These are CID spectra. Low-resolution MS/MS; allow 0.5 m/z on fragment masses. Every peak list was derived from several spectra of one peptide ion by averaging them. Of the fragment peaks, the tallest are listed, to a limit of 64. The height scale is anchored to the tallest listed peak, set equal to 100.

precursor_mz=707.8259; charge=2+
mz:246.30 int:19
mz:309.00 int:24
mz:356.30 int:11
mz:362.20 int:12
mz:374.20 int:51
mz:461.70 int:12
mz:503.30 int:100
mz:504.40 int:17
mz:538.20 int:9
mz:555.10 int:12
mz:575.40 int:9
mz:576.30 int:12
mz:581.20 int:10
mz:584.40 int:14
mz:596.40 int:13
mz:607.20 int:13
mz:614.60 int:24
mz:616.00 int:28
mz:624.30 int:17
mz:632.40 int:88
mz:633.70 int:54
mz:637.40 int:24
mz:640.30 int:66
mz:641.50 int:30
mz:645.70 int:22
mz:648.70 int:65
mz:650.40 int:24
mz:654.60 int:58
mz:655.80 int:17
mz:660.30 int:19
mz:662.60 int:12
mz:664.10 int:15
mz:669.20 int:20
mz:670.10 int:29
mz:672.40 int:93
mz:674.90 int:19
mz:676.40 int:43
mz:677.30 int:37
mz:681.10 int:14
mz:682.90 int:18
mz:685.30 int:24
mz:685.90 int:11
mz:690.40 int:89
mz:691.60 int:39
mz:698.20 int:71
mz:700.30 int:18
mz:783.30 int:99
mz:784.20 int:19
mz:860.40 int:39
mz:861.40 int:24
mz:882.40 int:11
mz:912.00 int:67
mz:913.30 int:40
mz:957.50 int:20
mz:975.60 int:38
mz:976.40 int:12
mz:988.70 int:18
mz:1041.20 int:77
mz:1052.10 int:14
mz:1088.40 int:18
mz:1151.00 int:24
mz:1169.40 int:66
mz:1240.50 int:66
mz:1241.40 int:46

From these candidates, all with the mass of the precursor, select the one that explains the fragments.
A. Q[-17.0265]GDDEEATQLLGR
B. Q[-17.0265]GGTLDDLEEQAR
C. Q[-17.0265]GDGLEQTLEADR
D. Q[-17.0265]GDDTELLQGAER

Choice B, Q[-17.0265]GGTLDDLEEQAR. The counts of b and y ions that match are 2 for A, 14 for B, 2 for C and 1 for D.

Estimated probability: 99%
Peaks accounted for: y2 = 246.30, b4-H2O = 309.00, y3-H2O = 356.30, y3 = 374.20, y4 = 503.30, y4 iso1 = 504.40, b6-NH3 = 538.20, b6 = 555.10, y5 = 632.40, b7 = 670.10, b8 = 783.30, b8 iso1 = 784.20, y7 = 860.40, y7 iso1 = 861.40, y8 = 975.60, y8 iso1 = 976.40, y9 = 1088.40, b11 = 1169.40, b12 = 1240.50, b12 iso1 = 1241.40